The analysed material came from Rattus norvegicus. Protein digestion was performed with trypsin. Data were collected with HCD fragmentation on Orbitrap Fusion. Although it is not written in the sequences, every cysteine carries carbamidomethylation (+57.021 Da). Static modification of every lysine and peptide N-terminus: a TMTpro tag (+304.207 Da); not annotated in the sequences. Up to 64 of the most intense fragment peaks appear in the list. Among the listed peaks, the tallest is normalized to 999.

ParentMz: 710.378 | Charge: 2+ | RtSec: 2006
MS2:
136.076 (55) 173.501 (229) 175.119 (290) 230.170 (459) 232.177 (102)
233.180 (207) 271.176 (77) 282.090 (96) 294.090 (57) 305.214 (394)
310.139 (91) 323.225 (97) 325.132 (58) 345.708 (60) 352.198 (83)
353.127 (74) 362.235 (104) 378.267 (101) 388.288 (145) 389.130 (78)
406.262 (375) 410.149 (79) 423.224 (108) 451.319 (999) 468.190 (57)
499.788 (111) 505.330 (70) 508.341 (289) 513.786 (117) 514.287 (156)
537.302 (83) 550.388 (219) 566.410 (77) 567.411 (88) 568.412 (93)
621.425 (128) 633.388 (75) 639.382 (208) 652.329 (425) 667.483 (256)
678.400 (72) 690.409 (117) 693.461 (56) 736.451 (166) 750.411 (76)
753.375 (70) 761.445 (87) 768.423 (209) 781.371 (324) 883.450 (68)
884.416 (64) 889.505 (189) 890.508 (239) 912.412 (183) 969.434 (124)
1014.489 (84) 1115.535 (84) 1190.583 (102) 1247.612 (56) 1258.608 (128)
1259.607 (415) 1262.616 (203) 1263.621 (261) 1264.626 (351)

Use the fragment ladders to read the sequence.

Converting the precursor at m/z 710.378 (2+) to neutral mass gives 1418.741 Da.

Start at 19.018 (water plus a proton) and follow the y series from the C-terminus:
y1 451.319: +432.301 = K(+304.21)
y2 508.341: +57.022 = G
y3 639.382: +131.041 = M
y4 768.423: +129.041 = E
y5 883.450: +115.027 = D
y6 1014.489: +131.039 = M
End of the y ladder to MH+: 405.26 = T with the terminal +304.21

b series from the N-terminal end, starting value H+ (1.007):
b1 406.262: +405.255 = T with the terminal +304.21
b2 537.302: +131.040 = M
b3 652.329: +115.027 = D
b4 781.371: +129.042 = E
b5 912.412: +131.041 = M
b6 969.434: +57.022 = G
The last b ion falls 432.30 short of MH+ minus water, which corresponds to K(+304.21)

The peptide in the match is TMDEMGK, at 1418.739 Da by calculation.

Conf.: 99%
What each peak is:
y(1): 451.319
y(2): 508.341
y(3): 639.382
y(4): 768.423
y(5): 883.450
y(6): 1014.489
b(1): 406.262
b(2): 537.302
b(3): 652.329
b(4): 781.371
b(5): 912.412
b(6): 969.434
y(4)-H2O: 750.411
a(1): 378.267
a(4): 753.375
a(5): 884.416
whole tag: 305.214